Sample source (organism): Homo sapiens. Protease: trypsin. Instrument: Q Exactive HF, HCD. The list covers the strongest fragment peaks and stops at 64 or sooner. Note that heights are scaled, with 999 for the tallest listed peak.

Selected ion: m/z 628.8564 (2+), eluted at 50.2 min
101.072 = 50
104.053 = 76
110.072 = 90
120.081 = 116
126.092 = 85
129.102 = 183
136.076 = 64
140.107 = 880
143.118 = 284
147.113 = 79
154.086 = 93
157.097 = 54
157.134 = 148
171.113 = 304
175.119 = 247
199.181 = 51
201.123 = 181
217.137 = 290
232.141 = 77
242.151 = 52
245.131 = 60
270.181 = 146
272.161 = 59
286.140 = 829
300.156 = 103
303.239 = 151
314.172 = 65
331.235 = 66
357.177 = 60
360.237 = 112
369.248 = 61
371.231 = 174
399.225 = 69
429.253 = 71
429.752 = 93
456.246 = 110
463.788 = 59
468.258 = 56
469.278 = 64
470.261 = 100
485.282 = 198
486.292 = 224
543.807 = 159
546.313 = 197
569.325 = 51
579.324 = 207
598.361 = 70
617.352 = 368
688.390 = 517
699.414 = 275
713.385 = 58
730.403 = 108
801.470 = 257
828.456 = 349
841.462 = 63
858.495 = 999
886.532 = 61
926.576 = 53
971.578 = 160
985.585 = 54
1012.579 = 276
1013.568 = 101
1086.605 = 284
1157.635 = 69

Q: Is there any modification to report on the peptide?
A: No, none.

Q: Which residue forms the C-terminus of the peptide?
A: Lysine, symbol K.

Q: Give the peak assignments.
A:
129.10,y1-H2O
143.12,a2
147.11,y1
171.11,b2
242.15,int(GLA)
286.14,b3
300.16,int(ADI)
357.18,int(ADIG)
360.24,y3
371.23,a4
399.23,b4
429.75,y8^2
456.25,b5
486.29,y9^2
543.81,y10^2
546.31,y4
569.33,b6
579.32,y11^2
617.35,y5
688.39,y6
801.47,y7
841.46,y8-NH3
858.50,y8
971.58,y9
1086.61,y10
1157.64,y11

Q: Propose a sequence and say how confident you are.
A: VADIGLAAWGRK
Assignment confidence: 99%

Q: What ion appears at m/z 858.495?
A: The peak at m/z 858.495 is y8: the last 8 residues (GLAAWGRK), charge 1+.